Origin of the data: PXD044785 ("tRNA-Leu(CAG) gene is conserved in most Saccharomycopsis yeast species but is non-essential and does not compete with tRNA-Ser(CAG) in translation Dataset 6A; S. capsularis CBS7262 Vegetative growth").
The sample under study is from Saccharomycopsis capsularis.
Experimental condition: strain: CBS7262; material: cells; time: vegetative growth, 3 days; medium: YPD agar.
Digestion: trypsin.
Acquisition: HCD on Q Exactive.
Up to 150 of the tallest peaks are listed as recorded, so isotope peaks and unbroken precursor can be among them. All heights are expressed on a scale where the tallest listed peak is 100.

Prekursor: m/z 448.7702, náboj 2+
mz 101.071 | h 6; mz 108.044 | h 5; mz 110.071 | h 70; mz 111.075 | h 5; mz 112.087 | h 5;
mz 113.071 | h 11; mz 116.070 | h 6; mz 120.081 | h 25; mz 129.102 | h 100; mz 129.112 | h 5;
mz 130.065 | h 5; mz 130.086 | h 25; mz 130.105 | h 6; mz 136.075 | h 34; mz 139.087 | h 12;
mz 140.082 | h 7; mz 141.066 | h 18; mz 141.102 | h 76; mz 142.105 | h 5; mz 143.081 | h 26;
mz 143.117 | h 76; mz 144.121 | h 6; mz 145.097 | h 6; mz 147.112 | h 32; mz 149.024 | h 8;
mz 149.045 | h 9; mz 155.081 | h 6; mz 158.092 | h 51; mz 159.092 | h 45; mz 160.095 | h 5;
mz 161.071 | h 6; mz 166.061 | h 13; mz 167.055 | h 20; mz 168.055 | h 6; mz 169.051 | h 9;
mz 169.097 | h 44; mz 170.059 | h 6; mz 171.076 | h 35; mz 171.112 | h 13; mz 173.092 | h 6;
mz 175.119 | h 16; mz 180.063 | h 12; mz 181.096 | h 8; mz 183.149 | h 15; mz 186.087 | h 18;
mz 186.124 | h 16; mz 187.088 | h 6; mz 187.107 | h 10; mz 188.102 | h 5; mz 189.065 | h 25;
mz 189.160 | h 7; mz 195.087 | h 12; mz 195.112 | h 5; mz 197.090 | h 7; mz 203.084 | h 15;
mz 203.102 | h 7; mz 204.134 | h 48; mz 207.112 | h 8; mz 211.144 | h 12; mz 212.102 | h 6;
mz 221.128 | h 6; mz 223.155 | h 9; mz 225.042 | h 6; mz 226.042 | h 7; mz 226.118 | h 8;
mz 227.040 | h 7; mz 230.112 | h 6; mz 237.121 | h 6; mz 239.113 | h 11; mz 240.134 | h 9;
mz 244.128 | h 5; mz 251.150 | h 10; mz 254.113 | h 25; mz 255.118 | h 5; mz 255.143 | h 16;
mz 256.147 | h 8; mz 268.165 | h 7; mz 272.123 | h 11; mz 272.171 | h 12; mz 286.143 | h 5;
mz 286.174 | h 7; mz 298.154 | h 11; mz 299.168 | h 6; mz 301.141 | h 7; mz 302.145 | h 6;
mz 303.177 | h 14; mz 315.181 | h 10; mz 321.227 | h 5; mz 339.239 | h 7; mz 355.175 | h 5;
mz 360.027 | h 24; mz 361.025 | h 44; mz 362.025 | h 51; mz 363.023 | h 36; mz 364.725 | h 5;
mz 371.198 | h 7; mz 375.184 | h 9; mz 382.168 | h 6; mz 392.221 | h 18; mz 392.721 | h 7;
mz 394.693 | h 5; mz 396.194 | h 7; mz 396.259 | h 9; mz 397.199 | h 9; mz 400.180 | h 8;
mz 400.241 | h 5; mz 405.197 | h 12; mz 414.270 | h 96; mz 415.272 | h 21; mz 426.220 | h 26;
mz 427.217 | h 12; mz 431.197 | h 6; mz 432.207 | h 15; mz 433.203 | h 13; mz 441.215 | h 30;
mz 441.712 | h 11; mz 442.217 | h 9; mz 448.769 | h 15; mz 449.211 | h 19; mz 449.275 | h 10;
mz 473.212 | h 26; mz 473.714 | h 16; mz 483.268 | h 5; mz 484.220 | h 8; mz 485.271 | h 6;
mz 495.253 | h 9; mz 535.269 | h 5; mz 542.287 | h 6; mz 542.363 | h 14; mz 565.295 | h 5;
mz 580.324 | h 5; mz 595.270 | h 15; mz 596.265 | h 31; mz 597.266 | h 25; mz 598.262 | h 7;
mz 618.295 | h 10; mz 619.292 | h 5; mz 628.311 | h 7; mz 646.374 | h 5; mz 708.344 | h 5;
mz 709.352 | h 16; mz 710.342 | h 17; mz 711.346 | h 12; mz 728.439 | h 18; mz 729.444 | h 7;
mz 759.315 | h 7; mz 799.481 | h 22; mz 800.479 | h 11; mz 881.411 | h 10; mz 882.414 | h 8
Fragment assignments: 147.112 is y(1) | 204.134 is y(2) | 414.270 is y(4) | 542.363 is y(5) | 728.439 is y(6) | 364.725 is y(6)^2 | 799.481 is y(7) | 400.241 is y(7)^2 | 169.097 is b(2) | 355.175 is b(3) | 483.268 is b(4) | 580.324 is b(5) | 129.102 is y(1)-H2O | 130.086 is y(1)-NH3 | 186.124 is y(2)-H2O | 187.107 is y(2)-NH3 | 396.259 is y(4)-H2O | 141.102 is a(2) | 448.769 is prec^2 | 268.165 is int(PIG) | 339.239 is int(KPI) | 159.092 is Imm-W | 142.105 is a(2) iso1 | 160.095 is Imm-W iso1 | 415.272 is y(4) iso1 | 449.275 is prec^2 iso1 | 729.444 is y(6) iso1 | 800.479 is y(7) iso1
Rank 1: PAWKPIGK (0.99)
Elemental formula: C44H69N11O9
Monoisotopic mass: 895.5280 Da
Error: -2.4 ppm
Explained intensity: 30%
Cleavages seen: 7 of 7
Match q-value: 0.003
Protein: Abp1 protein (DASC09_014900, A0AAV5QGV5)
Observed mass: 895.526 Da
Order not fixed by the main ion series: none